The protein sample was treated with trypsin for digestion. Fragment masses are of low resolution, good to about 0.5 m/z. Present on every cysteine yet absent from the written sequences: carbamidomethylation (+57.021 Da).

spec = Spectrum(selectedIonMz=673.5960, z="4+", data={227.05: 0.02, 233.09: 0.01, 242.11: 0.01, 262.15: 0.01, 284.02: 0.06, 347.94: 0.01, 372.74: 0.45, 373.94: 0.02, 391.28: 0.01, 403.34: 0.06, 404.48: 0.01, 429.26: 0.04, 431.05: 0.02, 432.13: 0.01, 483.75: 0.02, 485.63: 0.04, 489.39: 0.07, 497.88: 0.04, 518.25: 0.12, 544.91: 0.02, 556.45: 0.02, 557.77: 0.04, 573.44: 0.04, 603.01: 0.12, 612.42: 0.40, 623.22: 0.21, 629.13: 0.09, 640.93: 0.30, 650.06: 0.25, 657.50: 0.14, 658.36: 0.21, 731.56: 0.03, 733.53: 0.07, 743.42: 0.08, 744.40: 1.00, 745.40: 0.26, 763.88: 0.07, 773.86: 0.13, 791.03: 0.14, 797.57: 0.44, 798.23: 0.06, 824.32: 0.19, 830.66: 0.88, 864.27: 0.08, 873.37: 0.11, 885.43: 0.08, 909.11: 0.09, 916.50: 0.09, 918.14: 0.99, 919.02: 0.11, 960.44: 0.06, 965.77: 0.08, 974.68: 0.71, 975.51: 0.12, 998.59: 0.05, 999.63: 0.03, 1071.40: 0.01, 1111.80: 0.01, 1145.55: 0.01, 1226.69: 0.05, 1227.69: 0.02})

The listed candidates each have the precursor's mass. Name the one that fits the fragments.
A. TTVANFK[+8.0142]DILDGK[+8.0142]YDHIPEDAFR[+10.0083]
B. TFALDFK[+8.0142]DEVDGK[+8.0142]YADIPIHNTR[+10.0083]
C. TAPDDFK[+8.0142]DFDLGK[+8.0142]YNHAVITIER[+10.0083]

Candidate A.

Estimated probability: 99%
Peak identities:
744.40 y6
918.14 b16^2
830.66 y21^3
974.68 b17^2
372.74 y6^2
797.57 y20^3
612.42 b16^3
745.40 y6 M+1
650.06 b17^3
791.03 y13^2
773.86 y19^3
603.01 y15^3
518.25 y4
909.11 b16-H2O^2
965.77 b17-H2O^2
885.43 b8
864.27 y22^3
733.53 y12^2
763.88 b20^3
489.39 y12^3
403.34 y3
284.02 b3-H2O
1226.69 b11
998.59 b9
429.26 y7^2
497.88 y8^2
999.63 b9 M+1
556.45 b10^2
1227.69 b11 M+1
404.48 y3 M+1